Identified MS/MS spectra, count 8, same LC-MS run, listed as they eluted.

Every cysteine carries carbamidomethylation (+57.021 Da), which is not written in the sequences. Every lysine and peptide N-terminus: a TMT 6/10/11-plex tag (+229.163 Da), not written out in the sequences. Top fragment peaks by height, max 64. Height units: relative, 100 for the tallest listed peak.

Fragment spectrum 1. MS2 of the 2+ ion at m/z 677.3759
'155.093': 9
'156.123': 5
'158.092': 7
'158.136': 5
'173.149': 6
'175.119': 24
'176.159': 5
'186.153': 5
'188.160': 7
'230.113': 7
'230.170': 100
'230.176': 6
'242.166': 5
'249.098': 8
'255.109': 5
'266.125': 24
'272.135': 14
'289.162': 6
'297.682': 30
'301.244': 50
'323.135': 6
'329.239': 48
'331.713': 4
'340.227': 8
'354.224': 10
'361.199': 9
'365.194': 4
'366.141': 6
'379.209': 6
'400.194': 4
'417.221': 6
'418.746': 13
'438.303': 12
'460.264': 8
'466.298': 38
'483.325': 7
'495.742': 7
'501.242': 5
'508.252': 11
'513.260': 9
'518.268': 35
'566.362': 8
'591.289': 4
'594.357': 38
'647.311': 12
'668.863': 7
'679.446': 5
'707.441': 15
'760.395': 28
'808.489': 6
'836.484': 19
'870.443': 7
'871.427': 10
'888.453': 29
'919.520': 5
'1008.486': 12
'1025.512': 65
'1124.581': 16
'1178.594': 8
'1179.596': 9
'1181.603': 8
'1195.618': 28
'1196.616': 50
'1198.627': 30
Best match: VHQLETQNR [high]
Modified residues: only the fixed ones
Chemical formula: C54[13C]4H97N18[15N]O18
Matched intensity: 70%
Measured neutral mass: 1352.737 Da
Ions assigned: 158.09 [y1-17], 175.12 [y1], 230.11 [internal TQ], 230.17 [tag ion], 266.13 [internal HQ], 272.14 [y2-17], 289.16 [y2], 301.24 [a1], 329.24 [b1], 354.22 [b4^2], 379.21 [internal HQL], 400.19 [y3-17], 417.22 [y3], 418.75 [b5^2], 438.30 [a2], 460.26 [b6-18^2], 466.30 [b2], 501.24 [y4-17], 508.25 [internal HQLE], 513.26 [y8^2], 518.27 [y4], 566.36 [a3], 594.36 [b3], 647.31 [y5], 668.86 [parent-17^2], 679.45 [a4], 707.44 [b4], 760.40 [y6], 808.49 [a5], 836.48 [b5], 870.44 [y7-18], 871.43 [y7-17], 888.45 [y7], 919.52 [b6-18], 1008.49 [y8-17], 1025.51 [y8]

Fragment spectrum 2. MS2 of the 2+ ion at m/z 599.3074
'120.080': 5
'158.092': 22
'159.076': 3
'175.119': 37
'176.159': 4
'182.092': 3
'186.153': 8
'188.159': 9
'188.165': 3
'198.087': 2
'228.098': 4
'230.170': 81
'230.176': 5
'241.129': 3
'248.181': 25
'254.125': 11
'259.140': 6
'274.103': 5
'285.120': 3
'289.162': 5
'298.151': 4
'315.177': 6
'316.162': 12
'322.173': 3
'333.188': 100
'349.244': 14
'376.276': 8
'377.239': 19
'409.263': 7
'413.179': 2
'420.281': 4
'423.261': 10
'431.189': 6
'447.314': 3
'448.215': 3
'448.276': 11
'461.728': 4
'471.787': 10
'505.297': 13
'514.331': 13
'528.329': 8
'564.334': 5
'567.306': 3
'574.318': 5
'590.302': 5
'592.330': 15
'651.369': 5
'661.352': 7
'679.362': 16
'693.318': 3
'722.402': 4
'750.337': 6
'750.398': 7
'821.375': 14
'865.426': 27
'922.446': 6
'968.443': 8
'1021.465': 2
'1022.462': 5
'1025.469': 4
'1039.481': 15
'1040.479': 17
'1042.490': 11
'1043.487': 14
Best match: FAGSSADGTR [high]
Modified residues: only the fixed ones
Chemical formula: C47[13C]4H81N14[15N]O18
Matched intensity: 67%
Measured neutral mass: 1196.600 Da
Ions assigned: 120.08 [Imm-F], 158.09 [y1-17], 159.08 [internal SA], 175.12 [y1], 230.17 [tag ion], 259.14 [y2-17], 274.10 [internal SAD], 315.18 [y3-18], 316.16 [y3-17], 333.19 [y3], 349.24 [a1], 377.24 [b1], 420.28 [a2], 431.19 [y4-17], 448.22 [y4], 448.28 [b2], 505.30 [b3], 564.33 [a4], 574.32 [b4-18], 590.30 [parent-18^2], 592.33 [b4], 651.37 [a5], 661.35 [b5-18], 679.36 [b5], 693.32 [y7], 722.40 [a6], 750.34 [y8], 750.40 [b6], 821.38 [y9], 865.43 [b7], 922.45 [b8]

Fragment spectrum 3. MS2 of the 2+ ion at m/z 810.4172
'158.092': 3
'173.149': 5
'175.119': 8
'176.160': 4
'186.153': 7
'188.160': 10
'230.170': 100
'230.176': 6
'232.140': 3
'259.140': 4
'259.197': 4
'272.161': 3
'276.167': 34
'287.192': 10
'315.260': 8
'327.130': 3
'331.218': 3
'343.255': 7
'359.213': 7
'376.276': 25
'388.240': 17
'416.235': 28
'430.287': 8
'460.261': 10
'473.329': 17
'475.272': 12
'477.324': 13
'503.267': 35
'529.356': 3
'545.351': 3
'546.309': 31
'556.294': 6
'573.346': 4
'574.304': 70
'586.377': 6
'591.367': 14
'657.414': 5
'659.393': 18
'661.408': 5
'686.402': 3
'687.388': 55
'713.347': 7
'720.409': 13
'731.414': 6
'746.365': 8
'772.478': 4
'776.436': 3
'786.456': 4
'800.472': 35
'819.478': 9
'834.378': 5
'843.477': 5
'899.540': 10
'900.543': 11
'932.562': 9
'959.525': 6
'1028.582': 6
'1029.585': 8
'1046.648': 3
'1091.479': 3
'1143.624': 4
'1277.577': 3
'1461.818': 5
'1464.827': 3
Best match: ISVGAEGPSMADTR [fairly high]
Modified residues: only the fixed ones
Chemical formula: C64[13C]4H115N18[15N]O24S
Matched intensity: 26%
Measured neutral mass: 1618.820 Da
Ions assigned: 158.09 [y1-17], 175.12 [y1], 230.17 [tag ion], 259.14 [y2-17], 276.17 [y2], 315.26 [a1], 343.26 [b1], 430.29 [b2], 529.36 [b3], 586.38 [b4], 657.41 [b5], 786.46 [b6], 834.38 [y8], 843.48 [b7], 1091.48 [y11], 1277.58 [y13]

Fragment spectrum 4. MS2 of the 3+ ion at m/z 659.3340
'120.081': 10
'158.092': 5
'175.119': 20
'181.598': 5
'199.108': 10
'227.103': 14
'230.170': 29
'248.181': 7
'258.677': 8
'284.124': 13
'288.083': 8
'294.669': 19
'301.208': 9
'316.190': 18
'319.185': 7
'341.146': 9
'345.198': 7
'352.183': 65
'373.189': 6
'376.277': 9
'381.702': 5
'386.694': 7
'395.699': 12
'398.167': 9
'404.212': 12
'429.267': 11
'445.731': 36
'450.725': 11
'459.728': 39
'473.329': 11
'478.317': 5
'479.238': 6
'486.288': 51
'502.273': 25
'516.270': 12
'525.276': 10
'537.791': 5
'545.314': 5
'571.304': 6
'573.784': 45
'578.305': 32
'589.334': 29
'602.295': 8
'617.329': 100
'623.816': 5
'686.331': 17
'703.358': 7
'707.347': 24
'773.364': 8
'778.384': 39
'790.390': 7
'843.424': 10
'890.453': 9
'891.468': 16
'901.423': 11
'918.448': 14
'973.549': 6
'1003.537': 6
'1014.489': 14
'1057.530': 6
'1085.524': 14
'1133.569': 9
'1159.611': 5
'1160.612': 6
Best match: AQGMPEGGGALAEGFQAR [high]
Modified residues: only the fixed ones
Chemical formula: C81[13C]4H135N24[15N]O27S
Matched intensity: 46%
Measured neutral mass: 1974.980 Da
Ions assigned: 120.08 [Imm-F], 158.09 [y1-17], 175.12 [y1], 230.17 [tag ion], 284.12 [internal PEG], 301.21 [b1], 341.15 [internal PEGG], 398.17 [internal PEGGG], 429.27 [b2], 486.29 [b3], 578.31 [y5], 589.33 [a4], 617.33 [b4], 707.35 [y6], 778.38 [y7], 843.42 [b6], 891.47 [y8], 1014.49 [b9], 1057.53 [a10], 1085.52 [b10], 1133.57 [y12]

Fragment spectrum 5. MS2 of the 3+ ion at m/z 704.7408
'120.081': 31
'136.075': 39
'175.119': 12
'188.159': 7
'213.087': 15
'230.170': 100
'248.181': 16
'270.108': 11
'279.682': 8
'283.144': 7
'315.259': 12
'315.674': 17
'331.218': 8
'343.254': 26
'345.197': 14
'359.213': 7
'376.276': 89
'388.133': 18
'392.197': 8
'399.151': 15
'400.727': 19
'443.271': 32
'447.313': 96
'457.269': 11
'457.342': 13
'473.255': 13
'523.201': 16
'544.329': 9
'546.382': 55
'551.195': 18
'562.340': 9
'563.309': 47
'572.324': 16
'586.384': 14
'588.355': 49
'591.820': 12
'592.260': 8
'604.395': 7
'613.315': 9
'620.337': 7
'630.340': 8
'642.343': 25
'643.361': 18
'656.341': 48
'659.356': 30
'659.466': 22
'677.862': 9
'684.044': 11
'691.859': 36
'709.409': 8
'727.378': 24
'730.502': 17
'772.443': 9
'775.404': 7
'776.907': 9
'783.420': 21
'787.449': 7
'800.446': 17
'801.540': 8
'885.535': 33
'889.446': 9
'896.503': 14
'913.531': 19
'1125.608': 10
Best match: ERDLGIPDGEAALVAK [high]
Modified residues: only the fixed ones
Chemical formula: C87[13C]8H160N22[15N]2O29
Matched intensity: 59%
Measured neutral mass: 2111.201 Da
Ions assigned: 213.09 [internal PD], 230.17 [tag ion], 270.11 [internal PDG], 315.67 [b3^2], 331.22 [a1], 359.21 [b1], 376.28 [y1], 399.15 [internal PDGE], 400.73 [b5^2], 447.31 [y2], 457.27 [b6^2], 546.38 [y3], 563.31 [b8^2], 591.82 [b9^2], 613.32 [b3-17], 630.34 [b3], 656.34 [b10^2], 659.47 [y4], 691.86 [b11^2], 727.38 [b12^2], 730.50 [y5], 775.40 [b13-17^2], 783.42 [b5-17], 800.45 [b5], 801.54 [y6], 885.54 [a6], 896.50 [b6-17], 913.53 [b6], 1125.61 [b8]

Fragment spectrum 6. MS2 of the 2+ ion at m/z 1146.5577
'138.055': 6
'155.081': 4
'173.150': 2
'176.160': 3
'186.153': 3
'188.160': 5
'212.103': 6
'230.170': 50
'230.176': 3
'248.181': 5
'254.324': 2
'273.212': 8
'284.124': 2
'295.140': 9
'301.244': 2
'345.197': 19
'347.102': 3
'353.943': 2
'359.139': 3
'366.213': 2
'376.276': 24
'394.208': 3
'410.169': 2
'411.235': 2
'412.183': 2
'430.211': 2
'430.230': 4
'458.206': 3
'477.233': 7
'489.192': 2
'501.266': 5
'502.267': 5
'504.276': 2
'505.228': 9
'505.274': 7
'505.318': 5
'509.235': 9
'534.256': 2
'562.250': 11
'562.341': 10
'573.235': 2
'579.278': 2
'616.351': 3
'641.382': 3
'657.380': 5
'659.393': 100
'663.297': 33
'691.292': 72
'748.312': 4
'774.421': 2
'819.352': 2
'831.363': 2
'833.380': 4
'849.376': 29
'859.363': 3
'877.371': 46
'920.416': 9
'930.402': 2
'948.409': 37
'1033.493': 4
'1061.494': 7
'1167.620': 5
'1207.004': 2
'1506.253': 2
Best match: DCGEWAIPGGM[Oxidation]VDPGEK [high]
Modified residues: oxidation on M11
Chemical formula: C93[13C]8H156N22[15N]2O32S2
Matched intensity: 81%
Measured neutral mass: 2291.101 Da
Ions assigned: 155.08 [internal PG], 212.10 [internal PGG], 230.17 [tag ion], 284.12 [internal PGE], 345.20 [b1], 347.10 [internal CGE], 359.14 [internal PGGM[Oxidation]], 376.28 [y1], 458.21 [internal PGGM[Oxidation]V], 477.23 [a2], 505.23 [b2], 505.32 [y2], 534.26 [a3], 562.25 [b3], 562.34 [y3], 573.24 [internal PGGM[Oxidation]VD], 641.38 [y4-18], 659.39 [y4], 663.30 [a4], 691.29 [b4], 774.42 [y5], 849.38 [a5], 859.36 [b5-18], 877.37 [b5], 920.42 [a6], 930.40 [b6-18], 948.41 [b6], 1033.49 [a7], 1061.49 [b7], 1167.62 [y10-64]

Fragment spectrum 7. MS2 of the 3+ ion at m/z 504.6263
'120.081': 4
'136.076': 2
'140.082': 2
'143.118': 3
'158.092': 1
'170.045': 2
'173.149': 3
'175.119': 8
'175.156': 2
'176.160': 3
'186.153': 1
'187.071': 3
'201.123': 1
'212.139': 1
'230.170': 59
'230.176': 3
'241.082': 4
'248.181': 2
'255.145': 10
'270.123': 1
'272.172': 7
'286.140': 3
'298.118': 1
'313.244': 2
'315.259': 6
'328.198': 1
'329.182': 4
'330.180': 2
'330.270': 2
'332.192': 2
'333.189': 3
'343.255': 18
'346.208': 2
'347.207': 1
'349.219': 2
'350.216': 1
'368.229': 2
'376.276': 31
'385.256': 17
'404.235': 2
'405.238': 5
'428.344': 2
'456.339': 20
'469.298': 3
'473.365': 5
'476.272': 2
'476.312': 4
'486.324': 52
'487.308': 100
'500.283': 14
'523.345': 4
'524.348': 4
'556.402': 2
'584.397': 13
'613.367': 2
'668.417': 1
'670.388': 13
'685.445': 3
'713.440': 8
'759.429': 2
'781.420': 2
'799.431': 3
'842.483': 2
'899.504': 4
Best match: ILQEEGIDLPR [high]
Modified residues: only the fixed ones
Chemical formula: C64[13C]4H115N16[15N]O21
Matched intensity: 44%
Measured neutral mass: 1510.857 Da
Ions assigned: 158.09 [y1-17], 175.12 [y1], 230.17 [tag ion], 255.15 [y2-17], 272.17 [y2], 286.14 [internal GID], 315.26 [a1], 343.26 [b1], 368.23 [y3-17], 385.26 [y3], 428.34 [a2], 456.34 [b2], 500.28 [y4], 556.40 [a3], 584.40 [b3], 613.37 [y5], 670.39 [y6], 685.45 [a4], 713.44 [b4], 781.42 [y7-18], 799.43 [y7], 842.48 [b5], 899.50 [b6]

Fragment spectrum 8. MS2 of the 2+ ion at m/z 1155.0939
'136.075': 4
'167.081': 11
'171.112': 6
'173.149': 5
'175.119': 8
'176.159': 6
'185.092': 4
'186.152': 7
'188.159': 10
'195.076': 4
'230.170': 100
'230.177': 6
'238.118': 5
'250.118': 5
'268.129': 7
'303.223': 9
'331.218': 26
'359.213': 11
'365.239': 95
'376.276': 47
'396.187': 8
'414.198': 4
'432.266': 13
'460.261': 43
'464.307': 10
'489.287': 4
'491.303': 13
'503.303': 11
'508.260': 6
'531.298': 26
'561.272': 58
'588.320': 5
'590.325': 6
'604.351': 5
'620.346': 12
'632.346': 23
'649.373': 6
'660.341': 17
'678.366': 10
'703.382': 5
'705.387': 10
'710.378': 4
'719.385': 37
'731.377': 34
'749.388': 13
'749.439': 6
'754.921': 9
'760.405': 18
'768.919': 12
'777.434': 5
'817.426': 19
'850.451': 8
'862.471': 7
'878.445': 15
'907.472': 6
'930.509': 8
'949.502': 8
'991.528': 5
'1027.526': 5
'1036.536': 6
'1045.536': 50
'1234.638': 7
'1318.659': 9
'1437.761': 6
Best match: ESDVAFIPTSGLSGENLTSR [fairly high]
Modified residues: only the fixed ones
Chemical formula: C96[13C]4H162N25[15N]O36
Matched intensity: 35%
Measured neutral mass: 2308.173 Da
Ions assigned: 175.12 [y1], 230.17 [tag ion], 331.22 [a1], 359.21 [b1], 414.20 [internal GENL], 508.26 [y10-18^2], 561.27 [b3], 590.33 [y5], 632.35 [a4], 660.34 [b4], 703.38 [a5], 731.38 [b5], 850.45 [a6], 878.45 [b6], 991.53 [b7], 1318.66 [y13]

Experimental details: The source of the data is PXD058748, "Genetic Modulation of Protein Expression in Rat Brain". The sample derives from Rattus norvegicus. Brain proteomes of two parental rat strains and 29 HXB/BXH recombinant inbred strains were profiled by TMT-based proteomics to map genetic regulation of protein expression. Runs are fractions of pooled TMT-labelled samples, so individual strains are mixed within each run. Experimental condition: material: whole brain. The proteins were cleaved with trypsin. The peptide ions were fragmented by HCD; the mass spectrometer was Orbitrap Fusion.